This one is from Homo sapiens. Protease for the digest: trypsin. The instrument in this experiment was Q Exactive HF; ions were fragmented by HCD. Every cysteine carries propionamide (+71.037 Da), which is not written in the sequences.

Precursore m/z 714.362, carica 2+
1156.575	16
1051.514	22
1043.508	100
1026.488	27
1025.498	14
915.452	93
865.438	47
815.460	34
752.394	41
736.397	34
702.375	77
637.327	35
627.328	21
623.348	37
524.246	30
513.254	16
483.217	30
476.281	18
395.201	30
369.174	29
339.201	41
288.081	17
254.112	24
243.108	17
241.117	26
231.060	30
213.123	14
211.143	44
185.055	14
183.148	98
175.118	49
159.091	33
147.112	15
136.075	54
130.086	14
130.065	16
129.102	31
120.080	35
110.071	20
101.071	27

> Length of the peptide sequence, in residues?
Peptide length = 12 residues.

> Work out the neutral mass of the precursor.
1426.709 Da, found by subtracting 1.00728 from the m/z and multiplying the difference by 2.

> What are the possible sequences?
#1 SSPIQYEFSLTR (99%)

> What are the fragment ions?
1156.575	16 ?
1051.514	22 ?
1043.508	100 y8
1026.488	27 y8-NH3
1025.498	14 y8-H2O
915.452	93 y7
865.438	47 ?
815.460	34 ?
752.394	41 y6
736.397	34 ?
702.375	77 ?
637.327	35 ?
627.328	21 y10^2
623.348	37 y5
524.246	30 ?
513.254	16 y8-H2O^2
483.217	30 ?
476.281	18 y4
395.201	30 ?
369.174	29 ?
339.201	41 int(PIQ)
288.081	17 ?
254.112	24 b3-H2O
243.108	17 ?
241.117	26 ?
231.060	30 ?
213.123	14 ?
211.143	44 ?
185.055	14 ?
183.148	98 ?
175.118	49 y1
159.091	33 ?
147.112	15 ?
136.075	54 immonium Y
130.086	14 ?
130.065	16 ?
129.102	31 ?
120.080	35 immonium F
110.071	20 ?
101.071	27 immonium Q

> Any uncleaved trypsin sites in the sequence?
No.

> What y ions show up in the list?
y1, y4, y5, y6, y7, y8 and y10.

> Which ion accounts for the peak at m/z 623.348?
It is y5 at m/z 623.348: the last 5 residues (FSLTR), charge 1+.